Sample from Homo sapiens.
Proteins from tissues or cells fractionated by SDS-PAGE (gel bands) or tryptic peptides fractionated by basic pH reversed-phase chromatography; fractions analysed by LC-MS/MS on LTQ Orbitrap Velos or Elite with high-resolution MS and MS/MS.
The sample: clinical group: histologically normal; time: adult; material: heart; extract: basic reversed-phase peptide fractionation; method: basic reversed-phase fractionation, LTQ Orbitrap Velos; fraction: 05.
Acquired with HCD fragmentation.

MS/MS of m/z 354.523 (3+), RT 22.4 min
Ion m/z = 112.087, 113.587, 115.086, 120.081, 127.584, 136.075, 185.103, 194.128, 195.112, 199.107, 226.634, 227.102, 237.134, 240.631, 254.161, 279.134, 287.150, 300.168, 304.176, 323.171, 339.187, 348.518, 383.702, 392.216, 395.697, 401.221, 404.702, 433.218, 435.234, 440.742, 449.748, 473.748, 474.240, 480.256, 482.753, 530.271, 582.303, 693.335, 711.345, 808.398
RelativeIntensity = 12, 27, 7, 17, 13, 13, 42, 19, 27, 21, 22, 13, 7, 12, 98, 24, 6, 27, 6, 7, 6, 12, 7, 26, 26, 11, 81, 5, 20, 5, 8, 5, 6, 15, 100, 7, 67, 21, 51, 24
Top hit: PRPEFRPY
Assignment confidence: almost certain, 99%
Alternatives: none found
PTMs: none | Calculated mass: 1060.5454 Da | Matched intensity: 77% | Protein match: Cytochrome c oxidase subunit 6A2, mitochondrial (COX6A2, Q02221) | Residues: 55-62 | Taxon: Homo sapiens | Residues the ladder does not order: none
Peak annotations: {"y2": 279.134, "y3": 435.234, "y4": 582.303, "y5": 711.345, "y6": 808.398, "y6++": 404.702, "y7++": 482.753, "b2": 254.161, "b2++": 127.584, "b4": 480.256, "b4++": 240.631, "b6++": 392.216, "b7++": 440.742, "y5-H2O": 693.335, "y6-H2O++": 395.697, "y7-H2O++": 473.748, "y7-NH3++": 474.240, "b2-NH3": 237.134, "b6-NH3++": 383.702, "parent-H2O+++": 348.518, "PE-CO internal": 199.107, "PE internal": 227.102, "FR internal": 304.176, "EFR internal": 433.218, "RPEF internal": 530.271, "imm R-NH3": 112.087, "imm F": 120.081, "imm Y": 136.075}